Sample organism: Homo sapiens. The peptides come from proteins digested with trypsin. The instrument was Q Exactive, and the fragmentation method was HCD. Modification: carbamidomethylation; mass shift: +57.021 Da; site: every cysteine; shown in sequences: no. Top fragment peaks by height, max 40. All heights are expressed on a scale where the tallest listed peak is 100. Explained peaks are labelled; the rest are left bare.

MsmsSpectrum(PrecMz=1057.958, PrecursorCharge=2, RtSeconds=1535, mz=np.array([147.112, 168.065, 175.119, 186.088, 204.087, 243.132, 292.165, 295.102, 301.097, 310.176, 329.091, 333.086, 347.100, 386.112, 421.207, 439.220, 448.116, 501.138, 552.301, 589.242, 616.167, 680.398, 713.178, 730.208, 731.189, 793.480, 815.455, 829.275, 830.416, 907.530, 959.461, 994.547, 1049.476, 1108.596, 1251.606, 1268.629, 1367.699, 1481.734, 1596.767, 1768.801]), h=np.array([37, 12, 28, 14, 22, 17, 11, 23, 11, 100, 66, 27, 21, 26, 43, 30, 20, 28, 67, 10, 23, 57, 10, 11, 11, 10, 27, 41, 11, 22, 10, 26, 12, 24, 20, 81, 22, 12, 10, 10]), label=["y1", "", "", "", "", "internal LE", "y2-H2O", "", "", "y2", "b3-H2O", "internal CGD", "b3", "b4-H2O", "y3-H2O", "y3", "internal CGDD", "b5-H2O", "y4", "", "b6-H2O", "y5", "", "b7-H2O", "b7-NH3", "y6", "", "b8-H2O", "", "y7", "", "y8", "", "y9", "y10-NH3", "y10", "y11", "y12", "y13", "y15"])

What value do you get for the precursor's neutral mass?
Result 2113.901 Da; calc: (m/z − 1.00728) × 2.

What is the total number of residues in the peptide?
18 residues long.

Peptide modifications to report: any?
No modification to report.

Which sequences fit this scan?
EGCGDDNVCNSNLKLEYK
Confidence: 99%

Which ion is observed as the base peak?
m/z 310.176 is y2: the last 2 residues (YK), charge 1+.